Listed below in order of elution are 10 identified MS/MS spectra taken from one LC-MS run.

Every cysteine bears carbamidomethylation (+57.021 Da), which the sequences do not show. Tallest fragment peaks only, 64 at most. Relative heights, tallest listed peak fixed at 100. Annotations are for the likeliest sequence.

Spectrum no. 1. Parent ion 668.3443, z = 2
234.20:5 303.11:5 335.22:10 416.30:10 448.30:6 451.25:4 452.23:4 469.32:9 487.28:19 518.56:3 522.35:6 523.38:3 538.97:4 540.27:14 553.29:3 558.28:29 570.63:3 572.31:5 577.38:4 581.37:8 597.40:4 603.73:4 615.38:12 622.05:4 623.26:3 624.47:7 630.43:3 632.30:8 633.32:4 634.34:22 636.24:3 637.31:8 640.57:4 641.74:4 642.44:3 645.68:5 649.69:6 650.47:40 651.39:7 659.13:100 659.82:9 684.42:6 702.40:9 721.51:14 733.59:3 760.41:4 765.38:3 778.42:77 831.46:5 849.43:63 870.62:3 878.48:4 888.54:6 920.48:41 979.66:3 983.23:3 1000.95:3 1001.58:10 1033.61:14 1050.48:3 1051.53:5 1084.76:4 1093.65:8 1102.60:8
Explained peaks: 234.20 [y2], 303.11 [b3], 335.22 [y3], 416.30 [b4], 448.30 [y4], 469.32 [b5-H2O], 487.28 [b5], 540.27 [b6-H2O], 558.28 [b6], 577.38 [y5], 581.37 [y12++], 597.40 [b7-H2O], 615.38 [b7], 634.34 [y6], 659.13 [prec-H2O++], 684.42 [b8-H2O], 702.40 [b8], 721.51 [y7], 760.41 [y8-H2O], 778.42 [y8], 831.46 [y9-H2O], 849.43 [y9], 888.54 [b10], 920.48 [y10], 1001.58 [b11], 1033.61 [y11], 1102.60 [b12]
Assignment: SSQLAAGSGELTSK
Assignment confidence: 99%

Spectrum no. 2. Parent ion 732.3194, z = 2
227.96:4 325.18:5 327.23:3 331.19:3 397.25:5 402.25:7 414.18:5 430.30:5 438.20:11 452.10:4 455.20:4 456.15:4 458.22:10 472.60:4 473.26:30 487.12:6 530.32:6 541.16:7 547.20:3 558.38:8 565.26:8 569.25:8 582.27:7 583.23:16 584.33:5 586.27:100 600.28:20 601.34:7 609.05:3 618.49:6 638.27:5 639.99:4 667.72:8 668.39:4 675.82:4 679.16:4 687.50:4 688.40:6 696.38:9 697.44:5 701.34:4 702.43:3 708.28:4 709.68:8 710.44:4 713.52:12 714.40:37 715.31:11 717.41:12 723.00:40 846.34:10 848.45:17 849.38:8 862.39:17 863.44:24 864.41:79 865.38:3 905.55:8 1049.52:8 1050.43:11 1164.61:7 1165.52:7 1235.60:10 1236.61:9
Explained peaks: 227.96 [b2], 397.25 [b4-NH3], 414.18 [b4], 452.10 [y4], 582.27 [b6-H2O], 583.23 [b6-NH3 or y11++], 600.28 [b6], 601.34 [b6 13C], 638.27 [y6], 675.82 [y13++], 723.00 [prec-H2O++], 846.34 [y8-H2O], 864.41 [y8], 865.38 [y8 13C], 1050.43 [y10], 1165.52 [y11]
Assignment: INADGEPEEGM[Oxidation]ASK
Assignment confidence: 99%

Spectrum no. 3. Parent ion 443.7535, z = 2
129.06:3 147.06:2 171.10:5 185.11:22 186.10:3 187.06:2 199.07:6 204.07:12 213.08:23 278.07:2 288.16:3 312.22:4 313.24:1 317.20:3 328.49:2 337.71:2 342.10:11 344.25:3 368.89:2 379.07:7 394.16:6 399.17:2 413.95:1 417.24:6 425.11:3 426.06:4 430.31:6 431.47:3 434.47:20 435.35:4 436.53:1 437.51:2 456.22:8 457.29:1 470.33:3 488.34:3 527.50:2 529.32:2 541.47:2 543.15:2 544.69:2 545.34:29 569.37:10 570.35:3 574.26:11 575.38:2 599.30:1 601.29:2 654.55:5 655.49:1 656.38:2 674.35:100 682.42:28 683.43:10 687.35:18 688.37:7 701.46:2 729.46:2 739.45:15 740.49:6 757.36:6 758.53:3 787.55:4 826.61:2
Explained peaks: 185.11 [a2], 213.08 [b2], 288.16 [y2], 337.71 [y6++], 342.10 [b3], 417.24 [y3], 488.34 [y4], 545.34 [y5], 656.38 [y6-H2O], 674.35 [y6], 787.55 [y7]
Assignment: VLEGAEIR
Assignment confidence: 99%

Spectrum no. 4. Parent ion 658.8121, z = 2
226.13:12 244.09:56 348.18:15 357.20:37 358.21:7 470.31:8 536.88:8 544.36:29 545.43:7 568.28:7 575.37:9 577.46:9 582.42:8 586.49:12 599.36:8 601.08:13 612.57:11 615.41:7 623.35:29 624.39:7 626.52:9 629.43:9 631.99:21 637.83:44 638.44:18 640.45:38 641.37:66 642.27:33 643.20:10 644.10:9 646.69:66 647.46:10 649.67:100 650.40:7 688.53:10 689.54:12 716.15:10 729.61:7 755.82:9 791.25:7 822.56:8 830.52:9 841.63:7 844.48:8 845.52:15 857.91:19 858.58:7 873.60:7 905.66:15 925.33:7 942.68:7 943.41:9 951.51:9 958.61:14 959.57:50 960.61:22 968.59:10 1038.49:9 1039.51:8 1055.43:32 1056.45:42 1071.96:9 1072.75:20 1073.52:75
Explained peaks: 226.13 [y2-H2O], 244.09 [y2], 357.20 [y3], 470.31 [y4], 601.08 [b6], 649.67 [prec-H2O++], 716.15 [b7], 830.52 [y7], 943.41 [b9-NH3], 959.57 [y8], 960.61 [y8 13C], 1055.43 [b10-H2O], 1073.52 [b10]
Assignment: GNGEENDMLIPK
Assignment confidence: 99%

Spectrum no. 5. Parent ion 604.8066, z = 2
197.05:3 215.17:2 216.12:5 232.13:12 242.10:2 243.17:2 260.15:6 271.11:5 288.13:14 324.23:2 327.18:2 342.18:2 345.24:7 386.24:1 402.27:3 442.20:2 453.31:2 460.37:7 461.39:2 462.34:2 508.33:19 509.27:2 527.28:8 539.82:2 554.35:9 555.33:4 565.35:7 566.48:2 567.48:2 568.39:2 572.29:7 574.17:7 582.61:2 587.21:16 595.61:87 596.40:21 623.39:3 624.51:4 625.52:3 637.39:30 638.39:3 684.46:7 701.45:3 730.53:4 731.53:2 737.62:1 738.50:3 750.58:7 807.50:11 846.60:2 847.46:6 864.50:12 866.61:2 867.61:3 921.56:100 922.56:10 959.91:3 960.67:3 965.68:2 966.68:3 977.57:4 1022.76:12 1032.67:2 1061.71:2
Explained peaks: 215.17 [y2-NH3], 232.13 [y2], 260.15 [a2], 288.13 [b2], 402.27 [b4], 508.33 [y4], 509.27 [y4 13C], 554.35 [b6-H2O], 555.33 [b6-H2O 13C], 572.29 [b6], 595.61 [prec-H2O++], 637.39 [y5], 638.39 [y5 13C], 701.45 [b7], 750.58 [y6], 807.50 [y7], 864.50 [y8], 921.56 [y9], 922.56 [y9 13C], 977.57 [b9], 1022.76 [y10]
Assignment: WTGGGIEYIGR
Assignment confidence: 99%

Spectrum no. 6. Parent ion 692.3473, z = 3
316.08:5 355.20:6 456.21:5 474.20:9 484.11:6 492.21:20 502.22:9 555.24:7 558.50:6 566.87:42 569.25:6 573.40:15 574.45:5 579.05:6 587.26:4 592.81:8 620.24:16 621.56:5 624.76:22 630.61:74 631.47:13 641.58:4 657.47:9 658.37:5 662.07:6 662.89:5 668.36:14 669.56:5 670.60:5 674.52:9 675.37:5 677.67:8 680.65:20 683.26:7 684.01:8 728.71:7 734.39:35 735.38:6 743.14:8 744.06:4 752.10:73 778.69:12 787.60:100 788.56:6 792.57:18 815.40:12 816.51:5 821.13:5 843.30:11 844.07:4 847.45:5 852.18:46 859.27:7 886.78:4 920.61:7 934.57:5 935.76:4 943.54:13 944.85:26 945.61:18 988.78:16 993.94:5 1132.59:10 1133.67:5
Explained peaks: 355.20 [b3-H2O], 474.20 [y4-H2O], 492.21 [y4], 502.22 [b4], 555.24 [b5-H2O], 566.87 [y10++], 573.40 [b5], 574.45 [b5 13C], 620.24 [y5], 630.61 [y16+++ or y11++], 668.36 [b6-H2O], 669.56 [b6-H2O 13C], 734.39 [y6], 735.38 [y6 13C], 752.10 [y13++], 787.60 [y14++], 792.57 [b14++], 815.40 [b7], 816.51 [b7 13C], 821.13 [b15++], 847.45 [y7], 852.18 [y15++], 934.57 [y8], 943.54 [b8], 944.85 [y16++], 988.78 [y17++], 1132.59 [y10], 1133.67 [y10 13C]
Assignment: VSWEAIEKPTSLNQGMER
Assignment confidence: 99%

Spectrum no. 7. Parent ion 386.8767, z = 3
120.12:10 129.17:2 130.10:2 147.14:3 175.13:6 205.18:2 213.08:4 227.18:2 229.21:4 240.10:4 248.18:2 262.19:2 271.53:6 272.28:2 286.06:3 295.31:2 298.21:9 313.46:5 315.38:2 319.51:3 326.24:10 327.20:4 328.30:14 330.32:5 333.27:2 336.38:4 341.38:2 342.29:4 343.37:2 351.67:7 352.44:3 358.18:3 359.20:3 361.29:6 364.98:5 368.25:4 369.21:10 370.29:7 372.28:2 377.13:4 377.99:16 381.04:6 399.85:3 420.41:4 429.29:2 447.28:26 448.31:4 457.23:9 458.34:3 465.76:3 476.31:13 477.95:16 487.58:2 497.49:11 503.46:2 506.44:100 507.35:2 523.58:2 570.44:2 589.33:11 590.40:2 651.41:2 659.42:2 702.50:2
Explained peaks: 120.12 [imm F], 147.14 [y1], 205.18 [b2], 248.18 [y2], 295.31 [y5++], 361.29 [y3], 420.41 [y7++], 447.28 [b8-H2O++], 457.23 [b4], 476.31 [y4], 477.95 [y8++], 497.49 [y9-H2O++], 506.44 [y9++], 570.44 [b5], 589.33 [y5], 590.40 [y5 13C], 702.50 [y6]
Assignment: FGDHLLDITK
Assignment confidence: 99%

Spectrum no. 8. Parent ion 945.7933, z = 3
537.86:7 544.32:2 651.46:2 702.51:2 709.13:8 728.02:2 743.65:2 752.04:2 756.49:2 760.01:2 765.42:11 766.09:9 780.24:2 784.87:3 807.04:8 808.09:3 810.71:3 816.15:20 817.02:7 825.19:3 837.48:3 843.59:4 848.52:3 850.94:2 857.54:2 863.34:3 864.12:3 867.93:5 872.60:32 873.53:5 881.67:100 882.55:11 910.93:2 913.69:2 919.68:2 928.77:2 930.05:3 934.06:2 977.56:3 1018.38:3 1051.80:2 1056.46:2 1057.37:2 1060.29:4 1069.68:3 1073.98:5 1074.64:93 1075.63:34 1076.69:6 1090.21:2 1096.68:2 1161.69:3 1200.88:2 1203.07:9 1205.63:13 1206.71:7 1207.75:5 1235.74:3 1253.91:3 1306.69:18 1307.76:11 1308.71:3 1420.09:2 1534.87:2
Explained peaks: 765.42 [b13++], 816.15 [b14++], 848.52 [y8], 857.54 [b7], 872.60 [b15-H2O++], 881.67 [b15++], 930.05 [b16++], 977.56 [y9], 1069.68 [b9], 1074.64 [y10], 1075.63 [y10 13C], 1205.63 [y11], 1206.71 [y11 13C], 1306.69 [y12], 1307.76 [y12 13C], 1534.87 [y14]
Assignment: YKEHSPDLVTMDITMPEMDGITALK
Assignment confidence: 90%

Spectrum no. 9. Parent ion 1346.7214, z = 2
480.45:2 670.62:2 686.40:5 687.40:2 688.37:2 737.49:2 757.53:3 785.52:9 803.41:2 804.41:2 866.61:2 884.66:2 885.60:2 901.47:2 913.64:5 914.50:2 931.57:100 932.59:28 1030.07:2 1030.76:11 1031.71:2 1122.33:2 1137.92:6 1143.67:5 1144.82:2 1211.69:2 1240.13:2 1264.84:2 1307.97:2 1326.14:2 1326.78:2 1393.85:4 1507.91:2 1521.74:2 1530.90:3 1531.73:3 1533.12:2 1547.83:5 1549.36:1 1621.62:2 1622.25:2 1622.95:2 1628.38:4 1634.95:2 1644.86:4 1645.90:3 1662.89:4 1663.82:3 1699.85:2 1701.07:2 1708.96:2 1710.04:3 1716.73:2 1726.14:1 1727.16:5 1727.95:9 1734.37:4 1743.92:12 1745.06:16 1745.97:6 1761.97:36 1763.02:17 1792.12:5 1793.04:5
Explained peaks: 480.45 [y4], 737.49 [y7], 785.52 [b8-NH3], 901.47 [b9], 913.64 [y9-H2O], 931.57 [y9], 932.59 [y9 13C], 1030.76 [y10], 1031.71 [y10 13C], 1143.67 [y11], 1144.82 [y11 13C], 1393.85 [y13], 1507.91 [y14], 1644.86 [b16-H2O], 1662.89 [b16], 1663.82 [b16 13C], 1743.92 [b17-H2O], 1745.06 [b17-NH3], 1745.97 [b17-NH3 13C], 1761.97 [b17], 1763.02 [b17 13C], 1792.12 [y17], 1793.04 [y17 13C]
Assignment: TIGFPTANVGLNNSYIVPPTGVYAVK
Assignment confidence: 90%

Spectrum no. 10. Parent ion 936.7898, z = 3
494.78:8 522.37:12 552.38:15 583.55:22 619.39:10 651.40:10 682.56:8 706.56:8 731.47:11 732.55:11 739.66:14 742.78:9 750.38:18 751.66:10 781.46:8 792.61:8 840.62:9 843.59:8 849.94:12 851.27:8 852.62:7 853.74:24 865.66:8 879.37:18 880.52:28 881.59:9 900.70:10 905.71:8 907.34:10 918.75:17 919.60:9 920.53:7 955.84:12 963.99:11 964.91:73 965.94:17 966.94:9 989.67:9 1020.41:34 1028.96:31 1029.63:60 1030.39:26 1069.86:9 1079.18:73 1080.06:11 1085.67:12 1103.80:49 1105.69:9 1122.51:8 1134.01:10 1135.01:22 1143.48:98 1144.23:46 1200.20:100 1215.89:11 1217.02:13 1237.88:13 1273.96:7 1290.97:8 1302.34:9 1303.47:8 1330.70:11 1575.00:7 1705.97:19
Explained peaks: 739.66 [y13++], 853.74 [b15++ or y15++], 989.67 [b9], 1029.63 [b19-H2O++], 1103.80 [y10], 1237.88 [b23++], 1330.70 [b12], 1575.00 [b14], 1705.97 [b15]
Assignment: GLEANYDLILLDLMMPGTDGIEVCR
Assignment confidence: 90%

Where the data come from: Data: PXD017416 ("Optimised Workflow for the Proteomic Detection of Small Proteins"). Organism of origin: Bacillus subtilis subsp. subtilis str. 168. Sample conditions: strain: 168 trp+; material: cells; extract: trypsin digest; method: LTQ Orbitrap Elite, CID. Protein digestion was performed with trypsin. Fragmentation used: CID. Fragment m/z values are accurate only to about 0.5.